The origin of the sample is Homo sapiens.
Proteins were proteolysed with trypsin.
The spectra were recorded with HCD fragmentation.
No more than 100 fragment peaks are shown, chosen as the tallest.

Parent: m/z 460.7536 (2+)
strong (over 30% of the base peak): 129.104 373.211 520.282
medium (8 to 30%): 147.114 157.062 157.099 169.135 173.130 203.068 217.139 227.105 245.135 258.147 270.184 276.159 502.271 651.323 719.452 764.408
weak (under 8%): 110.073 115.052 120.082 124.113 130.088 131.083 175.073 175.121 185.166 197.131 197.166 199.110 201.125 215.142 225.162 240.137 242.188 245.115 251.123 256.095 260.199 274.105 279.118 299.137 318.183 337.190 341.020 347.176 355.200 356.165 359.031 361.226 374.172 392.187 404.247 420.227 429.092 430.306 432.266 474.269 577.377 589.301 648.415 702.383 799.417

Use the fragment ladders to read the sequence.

For precursor m/z 460.7536 and charge 2+: neutral mass 919.493 Da.

y ladder (C-terminus first), start = water + proton (19.018):
y1 147.114: +128.096 = K
y2 276.159: +129.045 = E
y3 373.211: +97.052 = P
y4 520.282: +147.071 = F
y5 651.323: +131.041 = M
y6 764.408: +113.085 = L/I
From the end of the y ladder to the whole peptide (MH+): 156.09 = a mass that would fit R, or G + V

b ions, from the N-terminus, starting at a proton (1.007):
b? 157.099: +156.092 = a mass that would fit R, or G + V
b? 270.184: +113.085 = L/I

So far the sequence reads {156.092}LMFPEK, with masses in place of the unread parts. I and L are not distinguished.

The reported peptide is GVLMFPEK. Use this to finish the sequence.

GV accounts for the 156.092 gap (calc. 156.090).
Calculated mass 919.484 Da; observed 919.493 Da.

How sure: 0.99
Peaks accounted for:
  129.104 a2
  373.211 y3
  520.282 y4
  764.408 y6
  651.323 y5
  217.139 internal LM-28
  157.099 b2
  227.105 internal PE
  147.114 y1
  245.135 internal LM
  270.184 b3
  502.271 y4-18
  258.147 y2-18
  276.159 y2
  355.200 y3-18
  199.110 internal PE-28
  130.088 y1-17
  120.082 imm(F)
  374.172 internal FPE
  251.123 internal MF-28
  279.118 internal MF
  356.165 internal FPE-18
  242.188 a3